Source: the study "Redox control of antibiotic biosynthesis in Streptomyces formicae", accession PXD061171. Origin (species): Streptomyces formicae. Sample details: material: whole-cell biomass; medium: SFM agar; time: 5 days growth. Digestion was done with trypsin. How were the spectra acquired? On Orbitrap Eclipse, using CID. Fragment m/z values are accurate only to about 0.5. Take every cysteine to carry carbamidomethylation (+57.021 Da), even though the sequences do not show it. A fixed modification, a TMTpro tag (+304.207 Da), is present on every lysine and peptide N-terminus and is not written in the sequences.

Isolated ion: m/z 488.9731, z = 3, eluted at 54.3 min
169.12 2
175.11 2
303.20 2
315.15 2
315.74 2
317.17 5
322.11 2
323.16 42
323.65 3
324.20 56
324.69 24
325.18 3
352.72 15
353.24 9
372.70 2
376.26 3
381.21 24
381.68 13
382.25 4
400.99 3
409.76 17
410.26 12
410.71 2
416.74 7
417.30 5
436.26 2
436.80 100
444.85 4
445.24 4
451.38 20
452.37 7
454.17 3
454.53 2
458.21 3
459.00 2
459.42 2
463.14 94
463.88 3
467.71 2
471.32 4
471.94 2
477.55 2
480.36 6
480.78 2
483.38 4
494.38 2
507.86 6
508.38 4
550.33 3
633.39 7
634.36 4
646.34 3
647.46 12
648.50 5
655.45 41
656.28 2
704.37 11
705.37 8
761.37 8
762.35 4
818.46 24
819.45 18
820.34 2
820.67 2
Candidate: ISAAGGPGVK, confident
Molecular formula: C53[13C]14H115N13[15N]4O18
Calculated mass: 1463.8957 Da
Error: +1.2 ppm
Intensity explained: 29%
Cleavages seen: 4 of 9
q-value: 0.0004
Organism: Streptomyces formicae
Measured neutral mass: 1463.897 Da
Fragment annotation: 324.20 b4++ | 381.21 y5++ or b6++ | 818.46 y6+ | 451.38 y1+ | 409.76 y6++ | 352.72 b5++ or y4++ | 647.46 b4+ | 704.37 y4+ or b5+ | 452.37 y1+ isotope | 648.50 b4+ isotope | 445.24 y7++ | 458.21 b8++ | 550.33 y2+